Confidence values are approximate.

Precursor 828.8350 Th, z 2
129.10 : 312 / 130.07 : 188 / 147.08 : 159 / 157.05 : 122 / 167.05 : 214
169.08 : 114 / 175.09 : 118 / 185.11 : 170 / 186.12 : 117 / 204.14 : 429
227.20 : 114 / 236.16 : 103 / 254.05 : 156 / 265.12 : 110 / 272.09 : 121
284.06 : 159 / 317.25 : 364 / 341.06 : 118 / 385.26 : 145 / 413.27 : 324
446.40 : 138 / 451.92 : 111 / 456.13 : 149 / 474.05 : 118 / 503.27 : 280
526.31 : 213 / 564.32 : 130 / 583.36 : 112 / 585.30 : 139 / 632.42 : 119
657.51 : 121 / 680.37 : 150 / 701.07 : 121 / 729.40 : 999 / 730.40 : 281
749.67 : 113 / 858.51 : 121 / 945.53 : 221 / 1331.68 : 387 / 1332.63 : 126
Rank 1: GTPSSS[Phospho]DSEPEGELGK
Confidence in the match: long shot, 35%
Next best: GTPSS[Phospho]SDSEPEGELGK, long shot, 30%; GTPS[Phospho]SSDSEPEGELGK, long shot, 20%; GT[Phospho]PSSSDSEPEGELGK, long shot, 10%
Protein: Hepatoma-derived growth factor-related protein 2 (Hdgfl2, Q3UMU9)
Location: 388-403
Fragment annotation (best match): y1 = 147.08 | y2 = 204.14 | y3 = 317.25 | y4 = 446.40 | y5 = 503.27 | y6 = 632.42 | y7 = 729.40 | y8 = 858.51 | y9 = 945.53 | y1-H2O = 129.10 | y14-H3PO4^2+ or y13^2+ = 701.07 | y7 13C = 730.40

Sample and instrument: The biological source of the sample is Mus musculus. Instrument: Orbitrap Fusion Lumos. Fragment m/z values are accurate only to about 0.5.